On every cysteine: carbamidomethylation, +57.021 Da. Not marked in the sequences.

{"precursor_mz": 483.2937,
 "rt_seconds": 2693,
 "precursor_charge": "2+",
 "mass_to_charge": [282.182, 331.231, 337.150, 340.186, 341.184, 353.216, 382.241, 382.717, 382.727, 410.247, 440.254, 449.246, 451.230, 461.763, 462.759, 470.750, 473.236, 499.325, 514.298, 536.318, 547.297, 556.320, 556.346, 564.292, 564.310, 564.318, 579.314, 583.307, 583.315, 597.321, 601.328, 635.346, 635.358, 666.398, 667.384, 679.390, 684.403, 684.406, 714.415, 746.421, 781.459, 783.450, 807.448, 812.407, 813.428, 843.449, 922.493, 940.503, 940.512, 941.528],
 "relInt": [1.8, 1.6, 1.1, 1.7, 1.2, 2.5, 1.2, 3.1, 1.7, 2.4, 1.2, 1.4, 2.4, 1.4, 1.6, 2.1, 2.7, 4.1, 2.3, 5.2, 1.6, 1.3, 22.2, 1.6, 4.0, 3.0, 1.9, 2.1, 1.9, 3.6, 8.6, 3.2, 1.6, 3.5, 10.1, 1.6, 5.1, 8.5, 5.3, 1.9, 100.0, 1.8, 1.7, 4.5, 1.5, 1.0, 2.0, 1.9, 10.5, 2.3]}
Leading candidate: ALPQGPALAK, probability 0.99
Molecular formula: C44H76N12O12
Theoretical neutral mass: 964.5706 Da
Mass error: +2.4 ppm
Intensity explained: 65%
Neutral mass: 964.573 Da
Assignments:
282.182 b3
331.231 y3
353.216 internal PALA
382.717 y8-NH3^2+
410.247 b4
449.246 b5-H2O
451.230 internal PQGPA
499.325 y5
536.318 a6
547.297 b6-NH3
556.346 y6
564.318 b6
635.346 b7
667.384 y7-NH3
684.403 y7
781.459 y8

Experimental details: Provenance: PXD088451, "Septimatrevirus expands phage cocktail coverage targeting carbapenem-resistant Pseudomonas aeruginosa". Septimatrevirus and Pbunavirus phages were isolated and characterized for host range against carbapenem-resistant Pseudomonas aeruginosa, cytotoxicity and cocktail stability. Proteomics was used to characterize a purified phage preparation (virion proteins); a single run is deposited. Digestion of the proteins employed trypsin. Instrument used: timsTOF HT.